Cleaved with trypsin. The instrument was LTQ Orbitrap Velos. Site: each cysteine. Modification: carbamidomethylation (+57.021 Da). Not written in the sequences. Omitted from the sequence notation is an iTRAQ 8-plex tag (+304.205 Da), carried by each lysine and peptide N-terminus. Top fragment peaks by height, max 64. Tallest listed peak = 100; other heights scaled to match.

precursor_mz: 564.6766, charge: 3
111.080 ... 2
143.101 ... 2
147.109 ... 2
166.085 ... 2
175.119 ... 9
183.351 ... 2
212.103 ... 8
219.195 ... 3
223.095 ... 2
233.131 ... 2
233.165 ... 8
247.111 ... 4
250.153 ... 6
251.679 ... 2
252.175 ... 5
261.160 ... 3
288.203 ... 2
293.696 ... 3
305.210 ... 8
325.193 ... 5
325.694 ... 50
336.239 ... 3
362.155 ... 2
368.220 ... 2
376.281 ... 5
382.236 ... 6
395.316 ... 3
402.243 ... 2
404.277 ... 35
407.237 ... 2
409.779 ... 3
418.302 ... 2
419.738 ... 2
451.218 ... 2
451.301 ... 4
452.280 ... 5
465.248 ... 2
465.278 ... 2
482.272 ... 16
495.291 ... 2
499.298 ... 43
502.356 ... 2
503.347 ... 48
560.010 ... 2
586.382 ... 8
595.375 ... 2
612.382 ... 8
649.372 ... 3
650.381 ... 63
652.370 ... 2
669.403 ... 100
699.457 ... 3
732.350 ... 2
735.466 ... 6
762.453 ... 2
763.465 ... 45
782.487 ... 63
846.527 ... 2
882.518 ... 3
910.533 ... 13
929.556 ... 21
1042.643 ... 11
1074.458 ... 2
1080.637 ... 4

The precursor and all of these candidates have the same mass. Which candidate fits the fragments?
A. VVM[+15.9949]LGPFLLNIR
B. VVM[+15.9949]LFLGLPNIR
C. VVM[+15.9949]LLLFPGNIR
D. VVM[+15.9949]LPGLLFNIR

The answer is B.

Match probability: 99%
Annotation: 175.12 [y1+], 212.10 [internal PN], 233.17 [internal LF-CO], 247.11 [internal VM[+15.9949]], 250.15 [y4++], 261.16 [internal LF], 288.20 [y2+], 305.21 [cleaved tag], 376.28 [a1+], 402.24 [y3+], 404.28 [b1+], 465.28 [y8++], 482.27 [y4-NH3+], 499.30 [y4+], 503.35 [b2+], 586.38 [b3-CH4SO+], 612.38 [y5+], 650.38 [b3+], 652.37 [y6-NH3+], 669.40 [y6+], 763.47 [b4+], 782.49 [y7+], 910.53 [b5+], 929.56 [y8+], 1042.64 [y9+], 1080.64 [b7+]